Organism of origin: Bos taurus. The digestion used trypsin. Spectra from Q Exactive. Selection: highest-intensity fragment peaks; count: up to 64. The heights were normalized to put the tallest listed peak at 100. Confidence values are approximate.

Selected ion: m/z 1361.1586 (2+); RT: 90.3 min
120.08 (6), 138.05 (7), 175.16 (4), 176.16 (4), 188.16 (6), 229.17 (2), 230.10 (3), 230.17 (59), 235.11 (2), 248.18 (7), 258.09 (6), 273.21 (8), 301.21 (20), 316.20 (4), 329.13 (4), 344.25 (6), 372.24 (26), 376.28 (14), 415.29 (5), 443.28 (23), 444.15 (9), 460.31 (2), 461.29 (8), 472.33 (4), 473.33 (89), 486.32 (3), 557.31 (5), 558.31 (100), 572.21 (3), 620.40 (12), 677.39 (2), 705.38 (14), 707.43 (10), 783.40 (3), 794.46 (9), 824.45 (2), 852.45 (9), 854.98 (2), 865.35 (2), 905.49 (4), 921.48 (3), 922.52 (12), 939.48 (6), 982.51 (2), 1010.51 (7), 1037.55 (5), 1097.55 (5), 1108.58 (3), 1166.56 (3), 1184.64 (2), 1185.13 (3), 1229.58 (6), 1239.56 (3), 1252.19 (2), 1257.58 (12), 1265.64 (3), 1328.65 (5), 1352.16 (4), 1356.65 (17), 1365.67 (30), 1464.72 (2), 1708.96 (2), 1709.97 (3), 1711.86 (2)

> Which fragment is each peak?
120.08 F immonium; 230.10 internal-PC[Carbamidomethyl]-CO; 230.17 cleaved tag; 235.11 internal-FS; 258.09 internal-PC[Carbamidomethyl]; 273.21 a1; 301.21 b1; 329.13 internal-PC[Carbamidomethyl]A; 344.25 a2; 372.24 b2; 376.28 y1; 415.29 a3; 443.28 b3; 444.15 internal-PC[Carbamidomethyl]AD; 473.33 y2; 558.31 b4; 572.21 internal-PC[Carbamidomethyl]ADQ; 620.40 y3; 677.39 a5; 705.38 b5; 707.43 y4; 794.46 y5; 824.45 a6; 852.45 b6; 905.49 y6-NH3; 922.52 y6; 939.48 b7; 982.51 a8; 1010.51 b8; 1037.55 y7; 1097.55 b9; 1108.58 y8; 1229.58 a10; 1239.56 b10-H2O; 1257.58 b10; 1328.65 a11; 1352.16 precursor-H2O++; 1356.65 b11; 1365.67 y10

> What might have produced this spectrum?
[TMT6plex]-AAAN[Deamidated]FFSASC[Carbamidomethyl]VPC[Carbamidomethyl]ADQSSFPK[TMT6plex]
Match probability: 0.99

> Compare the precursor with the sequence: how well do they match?
The calculated m/z is 1361.1563, so the error is +1.7 ppm.

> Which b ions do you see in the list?
b1, b2, b3, b4, b5, b6, b7, b8, b9, b10 and b11.

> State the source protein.
Serotransferrin (TF, Q29443), residues 167 to 187.

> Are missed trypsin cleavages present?
No missed sites.